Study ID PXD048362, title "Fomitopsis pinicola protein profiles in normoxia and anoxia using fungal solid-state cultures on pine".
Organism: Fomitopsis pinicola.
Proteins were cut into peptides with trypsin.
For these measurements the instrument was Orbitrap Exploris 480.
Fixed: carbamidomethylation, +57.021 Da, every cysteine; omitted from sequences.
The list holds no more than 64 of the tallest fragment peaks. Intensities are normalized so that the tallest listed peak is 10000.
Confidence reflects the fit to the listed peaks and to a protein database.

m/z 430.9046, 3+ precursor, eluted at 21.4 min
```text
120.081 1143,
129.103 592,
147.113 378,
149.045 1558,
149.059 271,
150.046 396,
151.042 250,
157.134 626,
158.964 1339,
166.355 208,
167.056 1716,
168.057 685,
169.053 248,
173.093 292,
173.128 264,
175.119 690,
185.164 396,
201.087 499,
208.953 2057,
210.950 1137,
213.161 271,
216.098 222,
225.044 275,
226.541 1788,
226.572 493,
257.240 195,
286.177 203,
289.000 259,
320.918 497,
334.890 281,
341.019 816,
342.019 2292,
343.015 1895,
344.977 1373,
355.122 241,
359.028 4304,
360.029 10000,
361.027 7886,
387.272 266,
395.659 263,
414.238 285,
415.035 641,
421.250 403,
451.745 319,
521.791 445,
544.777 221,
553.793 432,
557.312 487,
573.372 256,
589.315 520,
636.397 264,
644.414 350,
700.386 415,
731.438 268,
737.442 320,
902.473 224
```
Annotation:
ion	m/z
imm F	120.081
y1	175.119
a2	157.134
y10 2+	589.315
y10-CH4SO 2+	557.312
y9-CH4SO 2+	521.791
y9 2+	553.793
y5	700.386
y6-CH4SO	737.442
y7 2+	451.745
y5-CH4SO	636.397
y7	902.473
y9-H2O 2+	544.777
ID: IAGFTTHLM[Oxidation]KR
ID confidence: 0.90
Chemical formula: C57H95N17O15S
Precursor mass error: +0.4 ppm
Share of listed intensity explained: 11%
Precursor neutral mass: 1289.692 Da